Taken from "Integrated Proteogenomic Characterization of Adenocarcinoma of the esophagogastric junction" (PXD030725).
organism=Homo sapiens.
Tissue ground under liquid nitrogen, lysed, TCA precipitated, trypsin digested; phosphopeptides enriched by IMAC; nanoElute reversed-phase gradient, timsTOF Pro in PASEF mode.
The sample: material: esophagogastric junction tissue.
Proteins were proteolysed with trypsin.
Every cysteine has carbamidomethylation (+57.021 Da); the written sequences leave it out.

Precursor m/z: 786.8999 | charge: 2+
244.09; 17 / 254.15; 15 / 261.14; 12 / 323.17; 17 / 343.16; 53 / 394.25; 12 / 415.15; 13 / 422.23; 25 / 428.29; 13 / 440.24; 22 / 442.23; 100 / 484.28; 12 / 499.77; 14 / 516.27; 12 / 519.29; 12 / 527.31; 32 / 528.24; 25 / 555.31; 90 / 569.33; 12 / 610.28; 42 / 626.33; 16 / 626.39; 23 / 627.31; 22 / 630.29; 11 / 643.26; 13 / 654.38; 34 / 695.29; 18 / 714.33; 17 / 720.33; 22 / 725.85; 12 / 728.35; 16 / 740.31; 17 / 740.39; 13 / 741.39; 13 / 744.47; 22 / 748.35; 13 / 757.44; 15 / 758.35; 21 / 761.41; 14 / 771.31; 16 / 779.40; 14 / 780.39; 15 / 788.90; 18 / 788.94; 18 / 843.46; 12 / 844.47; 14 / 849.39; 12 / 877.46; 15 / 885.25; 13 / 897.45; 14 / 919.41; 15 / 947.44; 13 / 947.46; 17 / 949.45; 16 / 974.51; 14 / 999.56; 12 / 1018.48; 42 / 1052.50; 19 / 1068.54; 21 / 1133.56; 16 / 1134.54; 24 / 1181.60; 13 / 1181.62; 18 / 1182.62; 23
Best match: VNEVIVGNDQLMEI (0.99)
Modifications: none | Monoisotopic mass: 1571.7865 Da | Share of listed intensity explained: 36% | Protein match: Translation initiation factor eIF2B subunit gamma (EIF2B3, Q9NR50) | Precursor neutral mass: 1571.785 Da
Peak labels:
b4+: 442.23
b5+: 555.31
b3+: 343.16
y9+: 1018.48
b6+: 654.38
a5+: 527.31
a6+: 626.39
b11+ M+1: 1182.62
b10+: 1068.54
b11+: 1181.62
y8+: 919.41
y6+: 748.35
y2+: 261.14